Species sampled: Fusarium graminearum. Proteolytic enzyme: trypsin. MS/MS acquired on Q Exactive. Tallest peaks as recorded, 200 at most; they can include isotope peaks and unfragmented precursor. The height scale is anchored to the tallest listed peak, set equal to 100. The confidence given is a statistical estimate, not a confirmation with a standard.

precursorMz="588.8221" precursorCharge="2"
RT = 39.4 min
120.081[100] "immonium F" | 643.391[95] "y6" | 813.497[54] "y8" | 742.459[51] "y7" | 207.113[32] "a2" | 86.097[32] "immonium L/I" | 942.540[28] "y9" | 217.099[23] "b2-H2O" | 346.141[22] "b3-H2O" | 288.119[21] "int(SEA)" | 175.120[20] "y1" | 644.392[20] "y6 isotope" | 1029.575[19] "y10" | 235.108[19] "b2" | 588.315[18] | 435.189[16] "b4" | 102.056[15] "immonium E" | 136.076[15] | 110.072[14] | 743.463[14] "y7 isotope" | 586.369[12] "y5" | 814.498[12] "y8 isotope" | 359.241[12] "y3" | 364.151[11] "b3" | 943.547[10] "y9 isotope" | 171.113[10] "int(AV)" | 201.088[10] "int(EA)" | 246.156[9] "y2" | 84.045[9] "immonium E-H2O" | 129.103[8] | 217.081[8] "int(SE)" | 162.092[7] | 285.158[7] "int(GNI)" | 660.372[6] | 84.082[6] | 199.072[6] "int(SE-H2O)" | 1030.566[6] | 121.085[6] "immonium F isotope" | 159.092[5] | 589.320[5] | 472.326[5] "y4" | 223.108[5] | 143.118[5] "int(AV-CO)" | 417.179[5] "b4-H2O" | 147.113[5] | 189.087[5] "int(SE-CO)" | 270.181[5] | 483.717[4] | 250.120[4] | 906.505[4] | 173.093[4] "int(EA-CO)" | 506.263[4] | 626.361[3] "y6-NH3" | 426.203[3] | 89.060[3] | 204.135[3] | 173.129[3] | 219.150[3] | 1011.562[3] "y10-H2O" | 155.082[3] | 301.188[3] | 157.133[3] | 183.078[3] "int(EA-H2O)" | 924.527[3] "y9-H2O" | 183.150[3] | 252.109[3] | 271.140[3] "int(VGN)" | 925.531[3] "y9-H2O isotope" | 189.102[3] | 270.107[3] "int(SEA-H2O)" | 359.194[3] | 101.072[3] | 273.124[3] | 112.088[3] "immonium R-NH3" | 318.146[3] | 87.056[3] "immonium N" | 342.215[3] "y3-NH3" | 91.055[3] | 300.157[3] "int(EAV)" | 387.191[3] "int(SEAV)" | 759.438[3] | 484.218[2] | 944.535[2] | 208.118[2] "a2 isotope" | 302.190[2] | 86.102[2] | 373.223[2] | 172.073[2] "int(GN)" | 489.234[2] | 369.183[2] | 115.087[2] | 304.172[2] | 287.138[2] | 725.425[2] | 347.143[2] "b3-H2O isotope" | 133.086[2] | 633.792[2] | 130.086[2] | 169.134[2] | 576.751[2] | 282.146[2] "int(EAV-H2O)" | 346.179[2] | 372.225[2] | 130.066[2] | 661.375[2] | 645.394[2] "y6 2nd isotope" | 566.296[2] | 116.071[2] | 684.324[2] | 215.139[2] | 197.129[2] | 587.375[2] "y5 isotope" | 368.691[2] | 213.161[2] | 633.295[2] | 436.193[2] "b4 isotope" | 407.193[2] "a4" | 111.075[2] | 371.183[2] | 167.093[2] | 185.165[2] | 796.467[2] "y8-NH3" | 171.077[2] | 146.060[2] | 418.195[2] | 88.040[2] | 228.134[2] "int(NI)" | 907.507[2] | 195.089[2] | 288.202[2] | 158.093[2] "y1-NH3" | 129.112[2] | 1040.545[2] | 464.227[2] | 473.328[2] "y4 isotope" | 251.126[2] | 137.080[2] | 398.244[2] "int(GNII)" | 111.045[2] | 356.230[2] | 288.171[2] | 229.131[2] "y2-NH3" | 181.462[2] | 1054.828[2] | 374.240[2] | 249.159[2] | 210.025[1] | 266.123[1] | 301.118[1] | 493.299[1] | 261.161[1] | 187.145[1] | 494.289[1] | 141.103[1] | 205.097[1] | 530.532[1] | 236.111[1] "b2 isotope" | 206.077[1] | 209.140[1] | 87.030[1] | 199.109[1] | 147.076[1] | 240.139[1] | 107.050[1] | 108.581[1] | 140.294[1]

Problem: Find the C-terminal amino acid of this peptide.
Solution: Arginine, i.e. R.

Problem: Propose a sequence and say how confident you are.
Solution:
* FSEAVGNIIAR (99%)